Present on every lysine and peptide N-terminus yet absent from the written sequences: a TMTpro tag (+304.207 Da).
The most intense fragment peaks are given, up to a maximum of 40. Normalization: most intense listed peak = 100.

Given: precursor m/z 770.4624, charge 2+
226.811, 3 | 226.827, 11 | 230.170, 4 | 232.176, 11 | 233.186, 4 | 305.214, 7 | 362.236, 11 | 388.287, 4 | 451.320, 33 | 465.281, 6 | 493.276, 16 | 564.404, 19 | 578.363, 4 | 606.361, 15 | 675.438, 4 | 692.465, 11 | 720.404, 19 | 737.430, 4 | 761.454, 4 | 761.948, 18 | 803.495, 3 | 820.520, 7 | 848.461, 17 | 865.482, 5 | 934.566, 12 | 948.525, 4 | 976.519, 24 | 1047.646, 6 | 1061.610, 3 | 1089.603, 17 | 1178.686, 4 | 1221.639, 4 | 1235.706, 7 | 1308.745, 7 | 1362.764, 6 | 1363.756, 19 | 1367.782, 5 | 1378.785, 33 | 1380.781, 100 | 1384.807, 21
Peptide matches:
1. GMLNQQLK (confidence 99%)
Modified residues: only the fixed ones
Chemical formula: C55[13C]14H120N14[15N]4O18S
Theoretical neutral mass: 1538.9100 Da
Error: +0.2 ppm
Matched intensity: 52%
Bonds covered: 7 of 7
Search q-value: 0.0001
Observed mass: 1538.910 Da
Fragment ions: {"y(1)": 451.32, "y(2)": 564.40, "y(3)": 692.47, "y(4)": 820.52, "y(5)": 934.57, "y(6)": 1047.65, "y(7)": 1178.69, "b(1)": 362.24, "b(2)": 493.28, "b(3)": 606.36, "b(4)": 720.40, "b(5)": 848.46, "b(6)": 976.52, "b(7)": 1089.60, "y(3)-NH3": 675.44, "y(4)-NH3": 803.50, "a(2)": 465.28, "a(3)": 578.36, "a(6)": 948.53, "a(7)": 1061.61, "precursor-H2O^2+": 761.45, "precursor-NH3^2+": 761.95, "tag ion": 305.21}

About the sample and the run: The digestion used trypsin. Instrument used: Orbitrap Fusion Lumos.